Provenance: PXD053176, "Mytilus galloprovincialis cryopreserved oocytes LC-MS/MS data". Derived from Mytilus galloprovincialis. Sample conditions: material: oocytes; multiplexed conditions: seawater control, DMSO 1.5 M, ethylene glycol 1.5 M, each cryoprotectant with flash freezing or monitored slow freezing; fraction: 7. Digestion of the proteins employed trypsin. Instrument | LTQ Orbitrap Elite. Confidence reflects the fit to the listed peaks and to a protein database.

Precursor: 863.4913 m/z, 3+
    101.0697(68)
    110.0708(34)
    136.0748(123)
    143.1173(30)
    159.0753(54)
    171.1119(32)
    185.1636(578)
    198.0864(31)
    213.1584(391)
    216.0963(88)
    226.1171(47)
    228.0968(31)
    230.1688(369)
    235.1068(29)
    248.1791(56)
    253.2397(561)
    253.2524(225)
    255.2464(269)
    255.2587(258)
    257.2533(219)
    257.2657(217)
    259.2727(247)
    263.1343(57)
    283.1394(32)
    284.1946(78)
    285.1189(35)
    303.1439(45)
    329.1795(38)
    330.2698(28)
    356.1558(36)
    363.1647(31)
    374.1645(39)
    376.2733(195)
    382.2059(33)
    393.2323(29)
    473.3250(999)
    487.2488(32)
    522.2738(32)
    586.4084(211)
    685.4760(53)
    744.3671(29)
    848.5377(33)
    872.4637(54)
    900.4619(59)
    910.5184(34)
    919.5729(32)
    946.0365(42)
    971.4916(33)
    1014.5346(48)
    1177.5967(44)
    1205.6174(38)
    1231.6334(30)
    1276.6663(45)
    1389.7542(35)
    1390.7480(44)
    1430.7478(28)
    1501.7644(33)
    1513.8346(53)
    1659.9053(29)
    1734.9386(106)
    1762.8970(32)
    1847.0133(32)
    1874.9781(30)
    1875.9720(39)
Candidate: LVASSQLAAYRPQGVQAYVLPK(tmt)
Est. probability: 0.90
Modified residues: a TMT 6/10/11-plex tag on K22; Matched intensity: 48%; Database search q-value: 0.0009; Neutral mass: 2587.452 Da; Residues the ladder does not order: L1-V2, S4-Q16
Peaks accounted for:
y1 376.2733
y2 473.3250
y3 586.4084
y4 685.4760
y5 848.5377
y6 919.5729
b2 213.1584
b3 284.1946
a2 185.1636
internal-PQG 283.1394
internal-SQL 329.1795
internal-QAY 363.1647
internal-ASSQ 374.1645
internal-PQGV 382.2059
Q immonium 101.0697
Y immonium 136.0748
tag ion 230.1688